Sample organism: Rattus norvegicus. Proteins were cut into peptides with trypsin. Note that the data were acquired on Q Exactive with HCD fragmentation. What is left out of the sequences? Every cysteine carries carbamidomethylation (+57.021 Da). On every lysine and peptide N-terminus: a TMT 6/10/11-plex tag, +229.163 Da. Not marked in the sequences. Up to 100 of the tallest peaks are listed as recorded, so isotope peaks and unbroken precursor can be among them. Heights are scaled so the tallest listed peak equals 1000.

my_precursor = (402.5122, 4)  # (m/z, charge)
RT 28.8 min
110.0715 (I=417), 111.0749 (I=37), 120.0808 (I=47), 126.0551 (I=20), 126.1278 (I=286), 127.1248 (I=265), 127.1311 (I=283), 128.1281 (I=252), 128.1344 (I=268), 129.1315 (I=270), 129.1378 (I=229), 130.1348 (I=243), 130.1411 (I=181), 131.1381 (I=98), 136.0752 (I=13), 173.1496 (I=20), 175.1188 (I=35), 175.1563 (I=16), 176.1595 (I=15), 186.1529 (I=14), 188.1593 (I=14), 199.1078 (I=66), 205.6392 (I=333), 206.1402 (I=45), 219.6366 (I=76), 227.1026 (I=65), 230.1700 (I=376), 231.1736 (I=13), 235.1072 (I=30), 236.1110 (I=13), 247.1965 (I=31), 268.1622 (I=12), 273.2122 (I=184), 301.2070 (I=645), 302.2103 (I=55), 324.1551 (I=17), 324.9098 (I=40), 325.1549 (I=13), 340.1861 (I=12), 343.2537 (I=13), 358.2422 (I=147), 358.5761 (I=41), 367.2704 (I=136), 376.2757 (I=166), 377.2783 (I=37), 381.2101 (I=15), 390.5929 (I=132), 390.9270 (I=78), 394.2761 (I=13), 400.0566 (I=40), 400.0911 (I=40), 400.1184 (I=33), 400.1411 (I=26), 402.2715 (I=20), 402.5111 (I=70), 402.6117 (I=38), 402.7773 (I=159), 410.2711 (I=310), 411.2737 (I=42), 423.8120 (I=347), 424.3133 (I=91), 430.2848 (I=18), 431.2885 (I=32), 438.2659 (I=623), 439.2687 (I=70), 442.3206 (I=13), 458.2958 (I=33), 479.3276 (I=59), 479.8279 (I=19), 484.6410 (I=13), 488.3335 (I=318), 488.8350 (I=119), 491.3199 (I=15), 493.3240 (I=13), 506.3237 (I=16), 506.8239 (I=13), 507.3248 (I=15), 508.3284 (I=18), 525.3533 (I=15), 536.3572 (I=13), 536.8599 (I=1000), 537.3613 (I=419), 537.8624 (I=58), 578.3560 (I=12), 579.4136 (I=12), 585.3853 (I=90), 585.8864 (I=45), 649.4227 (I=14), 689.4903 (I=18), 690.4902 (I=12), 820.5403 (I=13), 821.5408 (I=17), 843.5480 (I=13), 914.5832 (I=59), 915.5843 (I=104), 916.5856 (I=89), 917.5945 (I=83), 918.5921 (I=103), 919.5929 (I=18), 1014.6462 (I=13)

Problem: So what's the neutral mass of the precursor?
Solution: Subtract 1.00728 from the m/z and multiply the result by 4: 1606.020 Da.

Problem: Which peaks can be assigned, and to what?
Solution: 376.2757 -> y1+ | 367.2704 -> y2++ | 423.8120 -> y3++ | 488.3335 -> y4++ | 536.8599 -> y5++ | 358.2422 -> y5+++ | 585.3853 -> y6++ | 390.5929 -> y6+++ | 301.2070 -> b1+ | 438.2659 -> b2+ | 219.6366 -> b2++ | 268.1622 -> b3++ | 381.2101 -> b5++ | 479.3276 -> y4-H2O++ | 273.2122 -> a1+ | 410.2711 -> a2+ | 402.5111 -> precursor++++ | 199.1078 -> int PE-CO | 227.1026 -> int PE | 324.1551 -> int PPE | 340.1861 -> int PEL | 110.0715 -> Imm-H | 230.1700 -> whole tag | 126.1278 -> tag reporter | 127.1248 -> tag reporter | 127.1311 -> tag reporter | 128.1281 -> tag reporter | 128.1344 -> tag reporter | 129.1315 -> tag reporter | 129.1378 -> tag reporter | 130.1348 -> tag reporter | 130.1411 -> tag reporter | 131.1381 -> tag reporter | 111.0749 -> Imm-H 13C | 231.1736 -> whole tag 13C | 302.2103 -> b1+ 13C | 358.5761 -> y5+++ 13C | 377.2783 -> y1+ 13C | 390.9270 -> y6+++ 13C | 411.2737 -> a2+ 13C | 424.3133 -> y3++ 13C | 439.2687 -> b2+ 13C | 479.8279 -> y4-H2O++ 13C | 488.8350 -> y4++ 13C | 537.3613 -> y5++ 13C | 537.8624 -> y5++ 13C2 | 585.8864 -> y6++ 13C

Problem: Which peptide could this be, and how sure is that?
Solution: AHPPELKK, probability 0.99

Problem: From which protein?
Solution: Small nuclear ribonucleoprotein G (Snrpg, B5DEP7), residues 4 to 11; number of other genes with the same peptide: 2.

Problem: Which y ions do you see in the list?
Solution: y1, y2, y3, y4, y5 and y6.